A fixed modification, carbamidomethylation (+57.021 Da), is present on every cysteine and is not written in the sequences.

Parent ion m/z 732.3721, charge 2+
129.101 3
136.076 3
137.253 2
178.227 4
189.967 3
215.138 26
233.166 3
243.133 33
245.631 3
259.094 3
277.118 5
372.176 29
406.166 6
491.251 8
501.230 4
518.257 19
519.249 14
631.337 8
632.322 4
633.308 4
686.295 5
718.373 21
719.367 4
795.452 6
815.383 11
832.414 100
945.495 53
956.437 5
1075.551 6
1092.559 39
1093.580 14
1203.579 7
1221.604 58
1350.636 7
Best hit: LEEFINSLNQEK
Certainty: confident
PTMs: none | Monoisotopic mass: 1462.7304 Da | Mass error: -0.5 ppm | Share of listed intensity explained: 88% | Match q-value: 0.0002 | Precursor neutral mass: 1462.730 Da
Ion assignments:
129.101 3 y1-H2O
136.076 3 none
137.253 2 none
178.227 4 none
189.967 3 none
215.138 26 a2
233.166 3 none
243.133 33 b2
245.631 3 none
259.094 3 int EE
277.118 5 int EF
372.176 29 b3
406.166 6 none
491.251 8 a4
501.230 4 b4-H2O
518.257 19 y4
519.249 14 b4
631.337 8 y5
632.322 4 b5
633.308 4 none
686.295 5 none
718.373 21 y6
719.367 4 none
795.452 6 none
815.383 11 b7-H2O
832.414 100 y7
945.495 53 y8
956.437 5 none
1075.551 6 y9-NH3
1092.559 39 y9
1093.580 14 none
1203.579 7 y10-H2O
1221.604 58 y10
1350.636 7 y11

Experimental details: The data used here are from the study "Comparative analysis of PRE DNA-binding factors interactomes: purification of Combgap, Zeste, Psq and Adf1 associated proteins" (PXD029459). The analysed material came from Drosophila melanogaster. S2 nuclear extract immunoprecipitated with antibody-coupled protein A Sepharose, SDS elution, TCA precipitation, SDC reduction/alkylation, trypsin digestion, SDB-RPS StageTip cleanup; nanoLC C18 reverse phase, Orbitrap Fusion Lumos, DDA with HCD. The sample: strain: S2 cells; material: nuclear extract; extract: immunoprecipitation eluate. Cleavage enzyme: trypsin. MS used: Orbitrap Fusion Lumos.